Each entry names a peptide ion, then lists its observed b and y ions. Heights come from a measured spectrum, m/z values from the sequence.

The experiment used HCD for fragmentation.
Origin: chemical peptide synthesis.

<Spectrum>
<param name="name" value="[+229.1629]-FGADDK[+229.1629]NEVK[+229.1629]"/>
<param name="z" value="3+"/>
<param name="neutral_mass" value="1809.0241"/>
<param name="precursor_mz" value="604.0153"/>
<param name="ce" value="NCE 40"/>
<mz>376.276 377.239 434.260 475.344 505.297 538.347 546.808 595.861 620.324 653.374 668.351 688.893 717.404 717.885 718.430 735.351 1206.652</mz>
<rel>1000 340 160 470 150 940 60 430 670 110 350 90 340 310 330 750 30</rel>
<annotation>"y1" "b1" "b2" "y2" "b3" "y5^2" "b6^2" "y6^2" "b4" "y7^2" "b8^2" "y8^2" "y9^2" "b9^2" "y4" "b5" "b7"</annotation>
</Spectrum>

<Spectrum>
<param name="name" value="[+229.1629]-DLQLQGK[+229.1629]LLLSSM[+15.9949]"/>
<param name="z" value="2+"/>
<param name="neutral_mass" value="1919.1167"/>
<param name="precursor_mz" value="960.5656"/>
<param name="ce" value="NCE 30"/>
<mz>166.053 253.085 340.117 345.197 453.201 458.281 566.285 586.340 621.385 677.927 679.370 699.424 734.469 791.011 827.482 834.527 878.043 884.504 1093.649 1221.707 1241.762 1334.792 1354.846 1462.850 1467.930 1575.934 1581.014</mz>
<rel>50 70 50 290 40 150 20 250 270 480 20 150 880 1000 160 460 250 30 70 30 40 30 30 20 30 20 10</rel>
<annotation>"y1" "y2" "y3" "b1" "y4" "b2" "y5" "b3" "b7^2" "b8^2" "y6" "b4" "b9^2" "b10^2" "b5" "b11^2" "b12^2" "b6" "y8" "y9" "b7" "y10" "b8" "y11" "b9" "y12" "b10"</annotation>
</Spectrum>

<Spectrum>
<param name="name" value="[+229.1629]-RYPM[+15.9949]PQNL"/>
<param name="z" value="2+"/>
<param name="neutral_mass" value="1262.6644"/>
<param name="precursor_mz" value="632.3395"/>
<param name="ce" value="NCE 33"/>
<mz>132.102 246.145 374.203 386.271 397.215 445.741 471.256 509.771 549.335 566.792 646.387 715.344 793.423 878.408 1018.534</mz>
<rel>24 265 60 374 289 169 1000 626 289 988 72 108 325 72 96</rel>
<annotation>"y1" "y2" "y3" "b1" "b4^2" "b5^2" "y4" "b6^2" "b2" "b7^2" "b3" "y6" "b4" "y7" "b6"</annotation>
</Spectrum>

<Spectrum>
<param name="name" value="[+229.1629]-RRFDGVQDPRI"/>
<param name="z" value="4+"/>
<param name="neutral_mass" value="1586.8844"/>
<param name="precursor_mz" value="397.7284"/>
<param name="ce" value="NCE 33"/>
<mz>193.132 268.827 271.690 287.835 288.203 320.857 345.224 363.544 364.208 385.256 401.547 401.886 402.738 431.248 480.782 500.283 544.812 602.325 628.341 784.431</mz>
<rel>30 640 20 260 30 40 20 140 30 1000 10 320 180 250 200 10 60 20 10 10</rel>
<annotation>"y3^2" "b4^3" "b2^2" "b5^3" "y2" "b6^3" "b3^2" "b7^3" "y6^2" "y3" "y10^3" "b8^3" "b4^2" "b5^2" "b6^2" "y4" "b7^2" "b8^2" "y5" "y7"</annotation>
</Spectrum>